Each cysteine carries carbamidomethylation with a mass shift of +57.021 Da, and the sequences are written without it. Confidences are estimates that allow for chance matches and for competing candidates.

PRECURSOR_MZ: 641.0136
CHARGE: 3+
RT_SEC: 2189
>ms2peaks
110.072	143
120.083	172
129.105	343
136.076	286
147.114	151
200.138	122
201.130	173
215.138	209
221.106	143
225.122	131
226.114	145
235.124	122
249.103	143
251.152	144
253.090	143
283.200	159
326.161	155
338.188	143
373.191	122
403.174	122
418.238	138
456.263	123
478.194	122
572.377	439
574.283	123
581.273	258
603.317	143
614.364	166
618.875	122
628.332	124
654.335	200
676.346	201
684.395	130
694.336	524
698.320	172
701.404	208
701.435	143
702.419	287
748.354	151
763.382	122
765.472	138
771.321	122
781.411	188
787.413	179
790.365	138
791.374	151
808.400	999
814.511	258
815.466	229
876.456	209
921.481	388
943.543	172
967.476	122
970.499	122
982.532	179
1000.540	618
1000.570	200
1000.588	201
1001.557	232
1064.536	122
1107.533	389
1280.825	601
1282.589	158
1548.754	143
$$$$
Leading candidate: LHSQDINIGELEAQLLK (confidence 99%)
Theoretical neutral mass: 1920.0316 Da
Error: -6.6 ppm
Share of listed intensity explained: 32%
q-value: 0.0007
Ions assigned:
  147.114 y1
  572.377 y5
  814.511 y7
  943.543 y8
  1000.570 y9
  251.152 b2
  338.188 b3
  581.273 b5
  808.400 b7
  921.481 b8
  1107.533 b10
  1548.754 b14
  684.395 y6-17
  676.346 b6-18
  791.374 b7-17
  110.072 immonium H

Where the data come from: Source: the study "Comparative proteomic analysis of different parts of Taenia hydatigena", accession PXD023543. The sample derives from Taenia hydatigena. The study compares the proteomes of two parts of the larval cyst (Cysticercus tenuicollis) of the canine tapeworm Taenia hydatigena: the scolex (CS) and the cyst without the scolex (CWS). The cysts were collected from the mesentery of slaughtered sheep and profiled by label-free LC-MS/MS, with selected proteins validated by Western blotting. Proteolytic enzyme: trypsin. MS used: TripleTOF 5600.